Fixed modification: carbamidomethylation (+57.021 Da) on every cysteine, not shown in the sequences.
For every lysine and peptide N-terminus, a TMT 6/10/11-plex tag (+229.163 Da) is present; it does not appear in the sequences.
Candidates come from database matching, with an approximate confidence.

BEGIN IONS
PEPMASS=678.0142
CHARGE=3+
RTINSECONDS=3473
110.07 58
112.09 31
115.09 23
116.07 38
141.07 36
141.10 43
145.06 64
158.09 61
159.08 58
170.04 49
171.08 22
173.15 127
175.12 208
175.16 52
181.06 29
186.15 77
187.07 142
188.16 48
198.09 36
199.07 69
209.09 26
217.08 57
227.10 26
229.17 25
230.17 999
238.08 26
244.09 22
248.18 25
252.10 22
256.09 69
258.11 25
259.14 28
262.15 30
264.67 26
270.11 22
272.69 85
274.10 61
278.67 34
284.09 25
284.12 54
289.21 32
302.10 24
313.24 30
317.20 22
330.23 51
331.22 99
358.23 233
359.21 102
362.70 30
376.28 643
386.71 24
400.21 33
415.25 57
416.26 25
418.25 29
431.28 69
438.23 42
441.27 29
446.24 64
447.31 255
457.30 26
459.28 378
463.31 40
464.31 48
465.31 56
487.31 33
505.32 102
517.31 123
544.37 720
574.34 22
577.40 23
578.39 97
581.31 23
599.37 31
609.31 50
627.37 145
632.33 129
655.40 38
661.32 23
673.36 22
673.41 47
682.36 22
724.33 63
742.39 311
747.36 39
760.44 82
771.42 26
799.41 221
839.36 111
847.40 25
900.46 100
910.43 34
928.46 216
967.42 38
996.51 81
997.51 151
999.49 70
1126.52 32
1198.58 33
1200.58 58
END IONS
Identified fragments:
y1 376.28
y2 447.31
y3 544.37
y3++ 272.69
y4 673.41
y5 760.44
b1 358.23
b2 459.28
b4 627.37
b5 742.39
b6 799.41
b7 928.46
b8 999.49
y4-H2O 655.40
b2-H2O 441.27
b10-NH3 1126.52
a1 330.23
a2 431.28
a4 599.37
a6 771.42
a7 900.46
internal-AS-H2O 141.07
internal-SG 145.06
internal-AS 159.08
internal-AD 187.07
internal-ES-H2O 199.07
internal-EP-H2O 209.09
internal-ES 217.08
internal-EP 227.10
internal-ADG 244.09
internal-SGE-H2O 256.09
internal-GEA 258.11
internal-SGE 274.10
internal-DGE-H2O 284.09
internal-PAD 284.12
internal-DGE 302.10
tag ion 230.17
Best match: QTPADGEASGESEPAK, secure, 99%
Modifications: only the fixed ones
Monoisotopic mass: 2031.0162 Da
Precursor mass error: +2.2 ppm
Explained intensity: 63%
Bonds covered: 12 of 15
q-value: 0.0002
Protein: Solute carrier family 12 member 2 (SLC12A2, P55011)
Location: 115-130
Species: Homo sapiens
Observed mass: 2031.021 Da

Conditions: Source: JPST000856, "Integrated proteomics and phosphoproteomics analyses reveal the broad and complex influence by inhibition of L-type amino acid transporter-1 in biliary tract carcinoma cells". This one is from Homo sapiens. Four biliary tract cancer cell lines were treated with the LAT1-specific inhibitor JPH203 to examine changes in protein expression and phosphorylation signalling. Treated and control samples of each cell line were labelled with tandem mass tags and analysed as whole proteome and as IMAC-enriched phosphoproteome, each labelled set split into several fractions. Sample details: strain: KKU-055; material: biliary tract cancer cells; extract: whole proteome. The digesting enzyme was trypsin. The instrument used was Q Exactive.